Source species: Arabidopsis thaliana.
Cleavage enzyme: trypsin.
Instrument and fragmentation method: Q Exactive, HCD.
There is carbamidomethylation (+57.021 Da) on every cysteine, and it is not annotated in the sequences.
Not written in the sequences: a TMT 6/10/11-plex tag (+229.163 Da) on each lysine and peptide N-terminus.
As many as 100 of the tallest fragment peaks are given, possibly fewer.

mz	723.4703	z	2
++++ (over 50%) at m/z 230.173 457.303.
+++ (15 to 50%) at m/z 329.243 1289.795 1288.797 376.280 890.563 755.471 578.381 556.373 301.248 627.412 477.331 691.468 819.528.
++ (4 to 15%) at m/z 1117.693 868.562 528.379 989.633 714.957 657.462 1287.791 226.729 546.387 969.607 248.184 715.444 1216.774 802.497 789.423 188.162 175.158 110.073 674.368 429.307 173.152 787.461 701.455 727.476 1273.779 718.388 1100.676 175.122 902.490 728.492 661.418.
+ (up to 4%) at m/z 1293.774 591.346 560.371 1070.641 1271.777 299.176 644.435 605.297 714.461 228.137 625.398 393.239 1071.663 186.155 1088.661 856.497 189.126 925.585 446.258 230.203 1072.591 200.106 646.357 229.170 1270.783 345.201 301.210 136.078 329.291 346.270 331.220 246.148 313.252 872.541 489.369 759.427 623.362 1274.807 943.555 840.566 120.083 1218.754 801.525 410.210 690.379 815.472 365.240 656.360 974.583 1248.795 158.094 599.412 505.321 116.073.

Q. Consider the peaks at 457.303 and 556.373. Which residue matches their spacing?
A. The gap comes to 99.070. The residue that fits is valine (V), residue mass 99.068.

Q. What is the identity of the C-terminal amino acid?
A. K = lysine.

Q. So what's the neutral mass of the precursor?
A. It is 1444.926 Da, since (m/z − 1.00728) × 2 gives that value.

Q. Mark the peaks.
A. y_1+ +K 376.280, y_2+ +T 477.331, y_3+ +T 578.381, y_4+ +L 691.468, y_5+ +Q 819.528, y_6+ +A 890.563, y_7+ +V 989.633, y_8+ +Q 1117.693, b_1+ +V 329.243, b_2+ +Q 457.303, b_3+ +V 556.373, b_4+ +A 627.412, b_5+ +Q 755.471, b_6+ +L 868.562, b_7+ +T 969.607, y_3-H2O+ 560.371, y_5-NH3+ 802.497, y_8-NH3+ 1100.676, a_1+ 301.248, a_2+ 429.307, a_3+ 528.379, a_4+ 599.412, a_5+ 727.476, a_6+ 840.566, precursor-H2O++ 714.461, precursor-NH3++ 714.957, internal-AQ 200.106, internal-QV 228.137, internal-QVA 299.176, intact tag 230.173

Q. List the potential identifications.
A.
- VQVAQLTTK (confidence 99%)